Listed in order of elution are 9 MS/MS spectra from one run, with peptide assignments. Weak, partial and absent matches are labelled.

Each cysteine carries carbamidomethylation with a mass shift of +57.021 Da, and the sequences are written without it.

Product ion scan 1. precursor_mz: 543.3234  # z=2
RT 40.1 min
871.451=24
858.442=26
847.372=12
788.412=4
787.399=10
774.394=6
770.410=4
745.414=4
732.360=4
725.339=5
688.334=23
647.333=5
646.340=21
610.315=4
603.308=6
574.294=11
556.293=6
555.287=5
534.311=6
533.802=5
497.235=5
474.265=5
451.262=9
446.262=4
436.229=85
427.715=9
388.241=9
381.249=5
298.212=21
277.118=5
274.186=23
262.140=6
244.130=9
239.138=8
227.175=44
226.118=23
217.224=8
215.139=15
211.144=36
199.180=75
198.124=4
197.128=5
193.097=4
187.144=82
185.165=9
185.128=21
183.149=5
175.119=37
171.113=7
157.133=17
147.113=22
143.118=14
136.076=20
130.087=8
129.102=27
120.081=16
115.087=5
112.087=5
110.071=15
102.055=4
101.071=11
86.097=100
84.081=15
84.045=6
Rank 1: no confident match

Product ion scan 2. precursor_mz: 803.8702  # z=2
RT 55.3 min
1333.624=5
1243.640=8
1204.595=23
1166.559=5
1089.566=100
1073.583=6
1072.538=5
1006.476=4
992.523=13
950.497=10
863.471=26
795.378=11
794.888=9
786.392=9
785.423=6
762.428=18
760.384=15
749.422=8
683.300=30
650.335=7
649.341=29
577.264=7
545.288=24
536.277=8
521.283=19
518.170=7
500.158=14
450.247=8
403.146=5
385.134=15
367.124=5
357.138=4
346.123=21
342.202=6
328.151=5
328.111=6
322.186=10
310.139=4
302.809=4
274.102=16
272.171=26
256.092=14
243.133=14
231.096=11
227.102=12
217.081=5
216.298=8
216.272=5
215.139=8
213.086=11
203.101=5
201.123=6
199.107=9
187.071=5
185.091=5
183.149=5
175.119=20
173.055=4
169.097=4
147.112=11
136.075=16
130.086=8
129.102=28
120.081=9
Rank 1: GDTEDPETLQAQFR - confident
Peak labels: 120.08 [immonium F], 173.06 [b2], 175.12 [y1], 185.09 [int. DP-28], 199.11 [int. PE-28], 203.10 [int. TE-28], 213.09 [int. DP], 215.14 [int. TL], 217.08 [int. DT], 227.10 [int. PE], 231.10 [int. TE], 256.09 [b3-18], 274.10 [b3], 310.14 [int. PET-18], 322.19 [y2], 328.11 [int. DTE-18], 328.15 [int. PET], 346.12 [int. DTE], 385.13 [b4-18], 403.15 [b4], 450.25 [y3], 500.16 [b5-18], 518.17 [b5], 521.28 [y4], 536.28 [y9-18^2], 545.29 [y9^2], 649.34 [y5], 762.43 [y6], 863.47 [y7], 992.52 [y8], 1072.54 [y9-17], 1089.57 [y9], 1204.60 [y10], 1333.62 [y11]

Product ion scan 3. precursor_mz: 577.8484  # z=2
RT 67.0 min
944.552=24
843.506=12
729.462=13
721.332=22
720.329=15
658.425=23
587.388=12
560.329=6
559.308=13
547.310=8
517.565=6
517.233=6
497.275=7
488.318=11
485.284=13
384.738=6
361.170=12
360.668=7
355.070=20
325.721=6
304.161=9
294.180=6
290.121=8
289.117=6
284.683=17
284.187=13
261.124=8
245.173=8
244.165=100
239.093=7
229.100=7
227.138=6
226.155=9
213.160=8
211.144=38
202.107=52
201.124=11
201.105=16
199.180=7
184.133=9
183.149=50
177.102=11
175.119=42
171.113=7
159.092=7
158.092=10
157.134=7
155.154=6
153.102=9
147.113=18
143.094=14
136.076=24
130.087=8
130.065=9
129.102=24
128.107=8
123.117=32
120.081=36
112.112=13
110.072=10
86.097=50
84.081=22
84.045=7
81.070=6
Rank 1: [Delta:H(2)C(2)]-LATNAAVTVLR - likely
Peak labels: 86.10 [immonium L/I], 112.11 [a1], 158.09 [y1-17], 175.12 [y1], 183.15 [a2], 211.14 [b2], 294.18 [b3-18], 488.32 [y4], 497.28 [b5], 587.39 [y5], 658.43 [y6], 729.46 [y7], 843.51 [y8], 944.55 [y9]

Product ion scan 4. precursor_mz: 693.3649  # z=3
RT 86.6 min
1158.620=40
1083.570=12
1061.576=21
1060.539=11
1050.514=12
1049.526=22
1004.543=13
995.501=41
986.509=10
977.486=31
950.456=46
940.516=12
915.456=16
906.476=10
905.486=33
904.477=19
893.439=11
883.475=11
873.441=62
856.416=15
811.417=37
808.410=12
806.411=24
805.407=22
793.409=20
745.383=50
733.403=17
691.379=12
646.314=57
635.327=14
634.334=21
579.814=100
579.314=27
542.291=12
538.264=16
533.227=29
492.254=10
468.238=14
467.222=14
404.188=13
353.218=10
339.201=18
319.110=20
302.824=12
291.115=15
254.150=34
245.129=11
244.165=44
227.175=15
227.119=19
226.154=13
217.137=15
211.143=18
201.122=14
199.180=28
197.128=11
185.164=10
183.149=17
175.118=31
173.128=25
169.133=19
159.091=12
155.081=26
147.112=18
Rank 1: unassigned

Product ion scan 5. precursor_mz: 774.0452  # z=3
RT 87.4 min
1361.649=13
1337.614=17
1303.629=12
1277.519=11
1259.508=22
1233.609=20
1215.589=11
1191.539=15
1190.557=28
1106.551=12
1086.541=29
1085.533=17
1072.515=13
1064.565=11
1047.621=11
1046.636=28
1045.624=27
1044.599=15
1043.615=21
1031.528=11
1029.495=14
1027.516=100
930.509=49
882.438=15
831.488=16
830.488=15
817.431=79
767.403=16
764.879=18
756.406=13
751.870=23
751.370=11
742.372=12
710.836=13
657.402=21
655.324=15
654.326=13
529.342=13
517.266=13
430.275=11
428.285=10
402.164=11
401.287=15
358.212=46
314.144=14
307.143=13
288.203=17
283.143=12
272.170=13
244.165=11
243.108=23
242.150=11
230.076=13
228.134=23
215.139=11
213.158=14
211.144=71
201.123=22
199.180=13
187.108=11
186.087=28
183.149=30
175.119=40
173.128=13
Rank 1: [Acetyl]-ENFSHPYCLSLLCQQILR - unlikely
Peak labels: 175.12 [y1], 288.20 [y2], 401.29 [y3], 529.34 [y4], 657.40 [y5], 817.43 [y6], 930.51 [y7], 1259.51 [b10-18], 1277.52 [b10]

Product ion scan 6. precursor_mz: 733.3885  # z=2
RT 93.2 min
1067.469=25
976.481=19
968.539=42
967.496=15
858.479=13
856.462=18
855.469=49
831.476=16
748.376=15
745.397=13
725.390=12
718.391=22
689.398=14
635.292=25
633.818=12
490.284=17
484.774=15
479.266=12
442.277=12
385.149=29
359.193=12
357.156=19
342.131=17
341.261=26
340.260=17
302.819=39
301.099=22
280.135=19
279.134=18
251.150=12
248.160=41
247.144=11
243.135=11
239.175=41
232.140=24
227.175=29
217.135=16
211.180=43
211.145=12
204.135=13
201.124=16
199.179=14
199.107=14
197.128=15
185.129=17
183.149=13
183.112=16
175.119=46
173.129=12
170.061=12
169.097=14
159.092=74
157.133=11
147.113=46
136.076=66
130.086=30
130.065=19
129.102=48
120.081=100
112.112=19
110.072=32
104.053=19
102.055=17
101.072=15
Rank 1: [Delta:H(2)C(2)]-DGWLHLLDIETK - likely
Peak labels: 102.06 [immonium E], 110.07 [immonium H], 129.10 [y1-18], 130.09 [y1-17], 147.11 [y1], 159.09 [immonium W], 248.16 [y2], 357.16 [a3], 359.19 [y3-18], 385.15 [b3], 484.77 [y8^2], 490.28 [y4], 635.29 [b5], 718.39 [y6], 748.38 [b6], 831.48 [y7], 968.54 [y8], 976.48 [b8]

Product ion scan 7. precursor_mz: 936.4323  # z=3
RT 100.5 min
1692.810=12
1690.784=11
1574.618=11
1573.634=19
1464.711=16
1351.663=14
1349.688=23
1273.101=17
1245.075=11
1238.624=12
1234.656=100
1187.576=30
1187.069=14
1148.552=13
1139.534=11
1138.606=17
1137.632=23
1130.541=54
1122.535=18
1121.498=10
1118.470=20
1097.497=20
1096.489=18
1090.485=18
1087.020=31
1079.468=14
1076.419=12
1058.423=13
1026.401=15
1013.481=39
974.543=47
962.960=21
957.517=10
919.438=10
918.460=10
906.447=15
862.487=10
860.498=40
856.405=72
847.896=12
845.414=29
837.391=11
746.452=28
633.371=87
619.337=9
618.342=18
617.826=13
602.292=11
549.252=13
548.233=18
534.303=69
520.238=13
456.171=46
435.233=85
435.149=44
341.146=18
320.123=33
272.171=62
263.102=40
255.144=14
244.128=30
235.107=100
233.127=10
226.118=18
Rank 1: DFGDLSFTNVPQDDPYNNLVVYPR, carrying a sodium ion in place of a proton (+21.982 Da) at an undetermined site - probable
Protein match: Arginase-2, mitochondrial (Arg2, O08691); Location: 67-90; Organism: Mus musculus
Peak labels: 226.12 [int. PQ], 235.11 [a2], 255.14 [y2-17], 263.10 [b2], 272.17 [y2], 320.12 [b3], 435.15 [b4], 435.23 [y3], 520.24 [a5], 534.30 [y4], 548.23 [b5], 602.29 [int. PYNNL], 617.83 [y10^2], 633.37 [y5], 746.45 [y6], 847.90 [y14-17^2], 856.41 [y14^2], 860.50 [y7], 957.52 [y8-17], 962.96 [y16^2], 974.54 [y8], 1013.48 [y17^2], 1079.47 [b10-17], 1087.02 [y18^2], 1096.49 [b10], 1097.50 [b10 13C], 1130.54 [y19^2], 1187.07 [y20^2], 1187.58 [y20^2 13C], 1234.66 [y10], 1273.10 [y22^2], 1349.69 [y11], 1573.63 [b14]

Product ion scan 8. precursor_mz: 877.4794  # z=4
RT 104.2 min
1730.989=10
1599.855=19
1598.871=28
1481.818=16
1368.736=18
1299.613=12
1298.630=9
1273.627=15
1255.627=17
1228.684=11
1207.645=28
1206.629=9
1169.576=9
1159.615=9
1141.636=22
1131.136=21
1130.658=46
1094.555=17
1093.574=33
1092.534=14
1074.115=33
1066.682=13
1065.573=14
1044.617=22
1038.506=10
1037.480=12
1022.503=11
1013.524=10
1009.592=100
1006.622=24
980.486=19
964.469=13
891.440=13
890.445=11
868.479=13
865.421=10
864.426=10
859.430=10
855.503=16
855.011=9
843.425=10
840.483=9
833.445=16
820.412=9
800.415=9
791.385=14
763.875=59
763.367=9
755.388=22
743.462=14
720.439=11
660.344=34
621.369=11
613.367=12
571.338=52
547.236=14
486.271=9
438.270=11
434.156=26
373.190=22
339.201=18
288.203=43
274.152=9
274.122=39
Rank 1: [Acetyl]-ELQDKVPQLPGFSWIKPCLSPPNIVYIGLR - possible
Peak labels: 288.20 [y2], 339.20 [int. PQL], 438.27 [int. VPQL], 571.34 [y10^2], 621.37 [y5], 720.44 [y6], 755.39 [b6], 980.49 [b8], 1044.62 [y9], 1093.57 [b9], 1207.65 [y21^2], 1228.68 [y11], 1481.82 [y26-17^2], 1598.87 [y14]

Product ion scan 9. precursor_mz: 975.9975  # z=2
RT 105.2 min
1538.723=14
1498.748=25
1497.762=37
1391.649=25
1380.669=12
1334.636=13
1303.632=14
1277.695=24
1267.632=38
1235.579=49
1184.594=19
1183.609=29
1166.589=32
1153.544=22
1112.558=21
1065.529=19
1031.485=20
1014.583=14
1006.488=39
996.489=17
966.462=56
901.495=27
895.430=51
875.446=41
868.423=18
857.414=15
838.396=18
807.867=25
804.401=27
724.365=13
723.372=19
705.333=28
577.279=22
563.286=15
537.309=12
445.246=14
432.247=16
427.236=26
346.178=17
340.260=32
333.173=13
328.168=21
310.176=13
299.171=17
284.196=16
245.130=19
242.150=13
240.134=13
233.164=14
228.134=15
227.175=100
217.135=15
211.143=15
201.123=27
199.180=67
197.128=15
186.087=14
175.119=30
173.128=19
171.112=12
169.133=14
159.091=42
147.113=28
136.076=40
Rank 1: IIGQFGVGFYSAFMVADK with an M+1 precursor - confident
Protein match: Heat shock protein 75 kDa, mitochondrial (Trap1, Q9CQN1); Location: 199-216; Organism: Mus musculus
Peak labels: 136.08 [immonium Y], 147.11 [y1], 199.18 [a2], 227.18 [b2], 284.20 [b3], 299.17 [int. IGQ], 333.17 [y3], 432.25 [y4], 563.29 [y5], 868.42 [y8], 901.50 [b9-18], 1031.49 [y9], 1065.53 [b10-17], 1235.58 [y11], 1334.64 [y12], 1391.65 [y13], 1538.72 [y14]

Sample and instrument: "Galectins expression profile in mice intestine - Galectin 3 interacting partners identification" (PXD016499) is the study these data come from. Species: Mus musculus. Sample conditions: strain: C57BL/6; material: jejunum enterocytes. Digestion: trypsin. Fragmentation technique: HCD.